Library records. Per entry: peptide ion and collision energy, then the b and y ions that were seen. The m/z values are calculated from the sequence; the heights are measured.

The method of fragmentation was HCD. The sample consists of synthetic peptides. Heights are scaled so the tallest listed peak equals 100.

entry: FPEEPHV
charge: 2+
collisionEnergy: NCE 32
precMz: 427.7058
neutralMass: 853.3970
mz: [118.086, 245.128, 255.145, 352.198, 354.172, 369.166, 374.171, 481.241, 503.214, 600.266, 610.283, 707.336]
intensity: [5, 5, 24, 70, 100, 1, 2, 8, 3, 1, 27, 24]
ann: ["y1", "b2", "y2", "y3", "y6²⁺", "b6²⁺", "b3", "y4", "b4", "b5", "y5", "y6"]

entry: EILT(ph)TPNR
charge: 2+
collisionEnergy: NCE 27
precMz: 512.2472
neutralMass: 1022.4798
mz: [175.119, 243.134, 244.135, 289.162, 356.218, 386.215, 391.184, 447.726, 487.262, 668.276, 781.360]
intensity: [6, 43, 4, 3, 5, 100, 25, 5, 41, 17, 24]
ann: ["y1", "b2", "y4²⁺", "y2", "b3", "y3", "y6²⁺", "y7²⁺", "y4", "y5", "y6"]

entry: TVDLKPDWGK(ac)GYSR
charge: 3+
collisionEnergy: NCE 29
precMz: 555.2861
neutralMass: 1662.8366
mz: [175.119, 201.123, 262.151, 316.150, 326.674, 425.214, 429.234, 482.236, 554.265, 618.312, 652.341, 674.854, 709.363, 732.367, 769.409, 781.902, 895.442, 1010.469, 1107.522, 1235.617]
intensity: [1, 30, 3, 7, 3, 1, 1, 26, 21, 32, 6, 19, 13, 100, 2, 9, 15, 4, 90, 1]
ann: ["y1", "b2", "y2", "b3", "y5²⁺", "y3", "b4", "y4", "y9²⁺", "y10²⁺", "y5", "y11²⁺", "y6", "y12²⁺", "b7", "y13²⁺", "y7", "y8", "y9", "y10"]

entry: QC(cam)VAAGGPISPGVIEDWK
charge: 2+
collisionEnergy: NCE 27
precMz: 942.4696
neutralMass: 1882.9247
mz: [147.113, 289.096, 333.192, 388.165, 448.219, 459.202, 530.239, 577.262, 587.261, 620.832, 644.282, 649.343, 690.346, 789.414, 798.425, 846.436, 854.419, 941.451, 943.488, 1030.520, 1143.604, 1194.594, 1240.657, 1297.679, 1307.678, 1354.700, 1425.737, 1496.774, 1551.747, 1595.843]
intensity: [6, 33, 22, 30, 10, 21, 12, 19, 6, 5, 11, 4, 31, 2, 5, 6, 12, 10, 96, 63, 2, 5, 57, 40, 2, 100, 43, 39, 2, 16]
ann: ["y1", "b2", "y2", "b3", "y3", "b4", "b5", "y4", "b6", "y11²⁺", "b7", "y12²⁺", "y5", "y6", "y16²⁺", "y7", "b9", "b10", "y8", "y9", "y10", "b13", "y11", "y12", "b14", "y13", "y14", "y15", "b16", "y16"]

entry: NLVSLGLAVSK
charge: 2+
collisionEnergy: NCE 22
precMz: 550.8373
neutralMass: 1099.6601
mz: [147.113, 228.134, 234.145, 327.203, 333.213, 404.250, 414.235, 437.274, 493.816, 517.334, 527.319, 574.356, 687.440, 768.461, 774.472, 867.530, 873.540]
intensity: [2, 57, 6, 45, 3, 4, 5, 4, 2, 3, 3, 27, 11, 2, 100, 2, 99]
ann: ["y1", "b2", "y2", "b3", "y3", "y4", "b4", "y9²⁺", "y10²⁺", "y5", "b5", "y6", "y7", "b8", "y8", "b9", "y9"]

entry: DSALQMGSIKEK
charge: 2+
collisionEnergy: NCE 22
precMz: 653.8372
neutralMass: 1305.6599
mz: [147.113, 203.066, 274.103, 276.155, 387.187, 404.250, 460.747, 515.246, 517.289, 552.808, 596.324, 604.366, 646.286, 661.388, 703.308, 790.340, 792.428, 920.487, 1031.519, 1033.571, 1104.608, 1160.562]
intensity: [19, 10, 99, 26, 62, 23, 13, 32, 59, 71, 88, 14, 29, 97, 6, 6, 100, 93, 3, 26, 9, 20]
ann: ["y1", "b2", "b3", "y2", "b4", "y3", "y8²⁺", "b5", "y9²⁺", "y10²⁺", "y11²⁺", "y5", "b6", "y6", "b7", "b8", "y7", "y8", "b10", "y9", "y10", "b11"]